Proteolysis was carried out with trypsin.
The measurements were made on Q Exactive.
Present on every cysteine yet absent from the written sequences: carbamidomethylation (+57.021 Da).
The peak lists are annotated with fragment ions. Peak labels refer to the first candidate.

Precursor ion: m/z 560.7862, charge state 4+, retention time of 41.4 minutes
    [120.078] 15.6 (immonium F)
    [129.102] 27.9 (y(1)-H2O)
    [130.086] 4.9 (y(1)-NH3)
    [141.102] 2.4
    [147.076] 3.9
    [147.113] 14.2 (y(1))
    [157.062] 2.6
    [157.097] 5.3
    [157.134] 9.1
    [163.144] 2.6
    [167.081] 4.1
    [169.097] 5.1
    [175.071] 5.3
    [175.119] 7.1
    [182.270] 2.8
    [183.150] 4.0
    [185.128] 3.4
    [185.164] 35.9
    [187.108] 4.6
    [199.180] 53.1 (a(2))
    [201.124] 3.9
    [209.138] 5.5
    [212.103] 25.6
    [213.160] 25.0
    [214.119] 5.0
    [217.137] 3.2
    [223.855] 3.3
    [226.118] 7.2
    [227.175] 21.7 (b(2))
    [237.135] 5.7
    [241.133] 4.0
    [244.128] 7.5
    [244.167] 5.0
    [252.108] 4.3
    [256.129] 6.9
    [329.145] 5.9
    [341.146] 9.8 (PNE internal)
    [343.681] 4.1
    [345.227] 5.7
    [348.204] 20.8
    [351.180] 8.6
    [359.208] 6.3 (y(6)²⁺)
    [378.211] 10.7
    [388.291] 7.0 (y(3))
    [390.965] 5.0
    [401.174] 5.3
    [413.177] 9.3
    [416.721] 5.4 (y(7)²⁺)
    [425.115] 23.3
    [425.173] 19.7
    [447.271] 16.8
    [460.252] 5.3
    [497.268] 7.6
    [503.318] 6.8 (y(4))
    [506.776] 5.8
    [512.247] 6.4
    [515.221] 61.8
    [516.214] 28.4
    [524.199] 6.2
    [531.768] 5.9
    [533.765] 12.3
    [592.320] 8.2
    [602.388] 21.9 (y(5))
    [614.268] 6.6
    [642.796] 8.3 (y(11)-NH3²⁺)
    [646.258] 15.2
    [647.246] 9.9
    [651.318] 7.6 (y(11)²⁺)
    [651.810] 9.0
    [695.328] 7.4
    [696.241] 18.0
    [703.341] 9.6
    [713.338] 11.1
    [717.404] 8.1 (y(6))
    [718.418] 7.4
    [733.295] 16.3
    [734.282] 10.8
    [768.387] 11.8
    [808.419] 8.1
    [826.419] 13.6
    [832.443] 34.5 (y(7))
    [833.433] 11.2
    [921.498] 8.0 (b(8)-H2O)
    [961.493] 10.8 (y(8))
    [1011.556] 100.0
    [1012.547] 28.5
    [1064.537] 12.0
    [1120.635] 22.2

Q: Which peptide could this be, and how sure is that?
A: ILVNHQSFPNEEN(+0.98)DVDKIK (prob. 0.99)

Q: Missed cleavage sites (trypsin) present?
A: The peptide has 1, after K17.

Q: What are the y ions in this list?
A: y1, y3, y4, y5, y6, y7, y8 and y11.